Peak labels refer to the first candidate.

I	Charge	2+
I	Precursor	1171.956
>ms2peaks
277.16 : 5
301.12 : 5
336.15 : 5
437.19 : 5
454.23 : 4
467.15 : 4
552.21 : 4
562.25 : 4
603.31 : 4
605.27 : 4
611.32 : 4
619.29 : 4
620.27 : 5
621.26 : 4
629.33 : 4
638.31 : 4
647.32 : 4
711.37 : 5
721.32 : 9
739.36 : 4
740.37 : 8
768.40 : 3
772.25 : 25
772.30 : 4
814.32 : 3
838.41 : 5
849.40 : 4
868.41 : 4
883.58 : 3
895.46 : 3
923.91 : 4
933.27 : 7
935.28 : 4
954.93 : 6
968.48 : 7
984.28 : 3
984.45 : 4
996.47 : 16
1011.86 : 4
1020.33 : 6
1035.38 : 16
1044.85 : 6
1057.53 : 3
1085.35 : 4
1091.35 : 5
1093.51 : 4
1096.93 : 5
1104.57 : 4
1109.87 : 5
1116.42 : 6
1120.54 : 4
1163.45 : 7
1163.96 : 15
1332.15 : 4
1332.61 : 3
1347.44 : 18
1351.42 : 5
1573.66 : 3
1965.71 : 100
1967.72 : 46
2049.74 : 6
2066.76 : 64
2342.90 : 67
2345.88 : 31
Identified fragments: 772.25 is y6, 1347.44 is y11, 1965.71 is y17, 2066.76 is y18, 277.16 is b2, 739.36 is b6, 996.47 is b9, 1093.51 is b10, 849.40 is b8-H2O, 711.37 is a6, 1163.45 is p-NH3²⁺, 2342.90 is p
Best candidate: LYTPYTAGEPC[+57.0215]ASC[+57.0215]PDHC[+57.0215]ED
Estimated confidence: 55%

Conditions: The sample was sourced from Mus musculus. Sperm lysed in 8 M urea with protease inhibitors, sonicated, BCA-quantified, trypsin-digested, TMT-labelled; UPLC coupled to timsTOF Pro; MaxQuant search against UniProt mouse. Conditions of this sample: material: sperm from caudal epididymis; time: 8 weeks old; multiplexed genotypes: Tmem232 knockout and wild type. Enzyme: trypsin. MS used: timsTOF Pro. Charge deconvolution was applied to those fragments whose charge was readable.